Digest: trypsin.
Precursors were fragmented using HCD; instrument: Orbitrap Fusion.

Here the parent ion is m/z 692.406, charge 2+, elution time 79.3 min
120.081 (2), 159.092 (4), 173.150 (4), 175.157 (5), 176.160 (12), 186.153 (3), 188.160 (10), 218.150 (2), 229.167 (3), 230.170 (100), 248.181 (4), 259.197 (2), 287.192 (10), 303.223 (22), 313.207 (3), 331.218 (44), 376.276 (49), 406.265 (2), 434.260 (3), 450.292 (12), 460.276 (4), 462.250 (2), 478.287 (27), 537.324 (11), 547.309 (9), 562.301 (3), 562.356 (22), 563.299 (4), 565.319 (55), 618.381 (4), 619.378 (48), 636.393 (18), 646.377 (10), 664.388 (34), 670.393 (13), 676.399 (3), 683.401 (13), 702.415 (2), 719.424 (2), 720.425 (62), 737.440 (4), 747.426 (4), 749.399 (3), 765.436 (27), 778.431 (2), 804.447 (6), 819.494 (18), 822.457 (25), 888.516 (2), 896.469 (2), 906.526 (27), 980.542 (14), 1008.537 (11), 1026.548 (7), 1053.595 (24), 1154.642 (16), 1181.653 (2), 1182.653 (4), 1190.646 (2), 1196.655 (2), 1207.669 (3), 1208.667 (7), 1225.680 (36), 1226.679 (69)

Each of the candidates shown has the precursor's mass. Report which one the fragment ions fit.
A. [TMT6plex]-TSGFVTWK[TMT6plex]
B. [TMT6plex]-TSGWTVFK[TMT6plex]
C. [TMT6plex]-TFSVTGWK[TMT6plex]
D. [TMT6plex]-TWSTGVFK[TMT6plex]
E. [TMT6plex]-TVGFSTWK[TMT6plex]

(C)

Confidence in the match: 99%
Assigned peaks:
mz,ion
230.170,tag ion
720.425,y4
565.319,b3
376.276,y1
619.378,y3
331.218,b1
664.388,b4
765.436,b5
906.526,y6
478.287,b2
822.457,b6
1053.595,y7
562.356,y2
303.223,a1
819.494,y5
636.393,a4
980.542,a7
683.401,p-H2O++
450.292,a2
1008.537,b7
537.324,a3
646.377,b4-H2O
547.309,b3-H2O
804.447,b6-H2O
460.276,b2-H2O
737.440,a5
159.092,W immonium
747.426,b5-H2O
702.415,y4-H2O
120.081,F immonium
888.516,y6-H2O